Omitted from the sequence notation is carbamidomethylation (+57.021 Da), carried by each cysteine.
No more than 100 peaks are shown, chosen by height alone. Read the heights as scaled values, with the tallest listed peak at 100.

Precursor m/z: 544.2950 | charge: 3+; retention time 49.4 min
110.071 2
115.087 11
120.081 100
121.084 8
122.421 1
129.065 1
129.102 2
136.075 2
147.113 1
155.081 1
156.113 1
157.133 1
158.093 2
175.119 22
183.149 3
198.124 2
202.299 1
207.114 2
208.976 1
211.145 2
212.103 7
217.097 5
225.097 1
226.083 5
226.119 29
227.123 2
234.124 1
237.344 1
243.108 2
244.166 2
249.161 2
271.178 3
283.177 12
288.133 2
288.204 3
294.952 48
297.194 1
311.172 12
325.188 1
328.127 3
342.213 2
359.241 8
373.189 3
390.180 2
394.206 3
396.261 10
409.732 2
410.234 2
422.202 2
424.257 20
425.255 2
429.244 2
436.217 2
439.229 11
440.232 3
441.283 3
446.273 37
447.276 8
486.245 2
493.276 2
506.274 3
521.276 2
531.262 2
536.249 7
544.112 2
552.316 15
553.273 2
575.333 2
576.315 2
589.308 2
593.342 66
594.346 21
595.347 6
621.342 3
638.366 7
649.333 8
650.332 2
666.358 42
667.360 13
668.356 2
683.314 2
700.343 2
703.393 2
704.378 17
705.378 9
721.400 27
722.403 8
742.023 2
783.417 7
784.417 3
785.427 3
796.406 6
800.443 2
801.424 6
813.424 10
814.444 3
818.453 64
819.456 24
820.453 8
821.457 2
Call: LPGGVQNFPQFSALR
Confidence: 99%
Elemental formula: C75H115N21O20 | Precursor error: +0.3 ppm | Explained intensity: 80% | Taxon: Homo sapiens | Neutral mass: 1629.863 Da
Marked peaks: 175.119 [y1 +R]; 288.204 [y2 +L]; 359.241 [y3 +A]; 446.273 [y4 +S]; 593.342 [y5 +F]; 721.400 [y6 +Q]; 818.453 [y7 +P]; 409.732 [y7++]; 211.145 [b2 +LP]; 325.188 [b4 +GG]; 424.257 [b5 +V]; 552.316 [b6 +Q]; 666.358 [b7 +N]; 813.424 [b8 +F]; 158.093 [y1-NH3]; 271.178 [y2-NH3]; 342.213 [y3-NH3]; 429.244 [y4-NH3]; 575.333 [y5-H2O]; 576.315 [y5-NH3]; 703.393 [y6-H2O]; 704.378 [y6-NH3]; 800.443 [y7-H2O]; 801.424 [y7-NH3]; 649.333 [b7-NH3]; 796.406 [b8-NH3]; 183.149 [a2]; 297.194 [a4]; 396.261 [a5]; 638.366 [a7]; 785.427 [a8]; 155.081 [internal-PG]; 198.124 [internal-PQ-CO]; 212.103 [internal-PGG]; 226.119 [internal-PQ]; 243.108 [internal-QN]; 311.172 [internal-PGGV]; 373.189 [internal-FPQ]; 390.180 [internal-QNF]; 439.229 [internal-PGGVQ]; 553.273 [internal-PGGVQN]; 120.081 [immonium F]; 121.084 [immonium F M+1]; 227.123 [internal-PQ M+1]; 410.234 [y7++ M+1]; 440.232 [internal-PGGVQ M+1]; 447.276 [y4 M+1]; 594.346 [y5 M+1]; 595.347 [y5 M+2]; 650.332 [b7-NH3 M+1]; 667.360 [b7 M+1]; 705.378 [y6-NH3 M+1]; 722.403 [y6 M+1]; 819.456 [y7 M+1]; 820.453 [y7 M+2]; 821.457 [y7 M+3]

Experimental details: Taxon: Homo sapiens. The protein sample was treated with trypsin for digestion. Fragment ions were generated by HCD.